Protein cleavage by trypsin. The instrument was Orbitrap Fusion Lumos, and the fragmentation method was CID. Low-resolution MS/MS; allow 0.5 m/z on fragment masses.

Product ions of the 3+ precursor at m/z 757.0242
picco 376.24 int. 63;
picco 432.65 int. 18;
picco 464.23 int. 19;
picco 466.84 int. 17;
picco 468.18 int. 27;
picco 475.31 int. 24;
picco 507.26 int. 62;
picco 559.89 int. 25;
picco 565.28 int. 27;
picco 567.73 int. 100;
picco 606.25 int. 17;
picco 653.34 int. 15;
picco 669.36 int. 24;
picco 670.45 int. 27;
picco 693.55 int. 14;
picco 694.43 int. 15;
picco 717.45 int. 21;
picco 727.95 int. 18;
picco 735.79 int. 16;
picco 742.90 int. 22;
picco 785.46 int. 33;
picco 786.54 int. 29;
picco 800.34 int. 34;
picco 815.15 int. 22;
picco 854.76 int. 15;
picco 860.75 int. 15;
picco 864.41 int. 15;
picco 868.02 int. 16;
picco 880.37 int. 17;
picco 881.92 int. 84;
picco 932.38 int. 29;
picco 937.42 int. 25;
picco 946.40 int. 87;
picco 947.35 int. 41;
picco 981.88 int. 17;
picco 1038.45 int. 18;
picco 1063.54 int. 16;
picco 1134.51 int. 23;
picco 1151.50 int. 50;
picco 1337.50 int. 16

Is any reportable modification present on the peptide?
Yes, it has a TMT 6/10/11-plex tag on the N-terminus, oxidation on M11 and a TMT 6/10/11-plex tag on K15.

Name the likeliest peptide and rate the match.
- (+229.16)-EFGSADSDLWM(+15.99)DYMK(+229.16) 0.99

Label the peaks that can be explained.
{"y1": 376.24, "y5(2+)": 466.84, "y2": 507.26, "y6(2+)": 559.89, "y3-NH3": 653.34, "b10(2+)": 669.36, "y3": 670.45, "y9(2+)": 717.45, "b11(2+)": 742.90, "y4": 785.46, "b12(2+)": 800.34, "b13(2+)": 881.92, "y5": 932.38, "b8": 1038.45, "b9": 1151.50, "b10": 1337.50}

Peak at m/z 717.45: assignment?
The signal at m/z 717.45 is annotated y9(2+): the last 9 residues (SDLWMDYMK), charge 2+.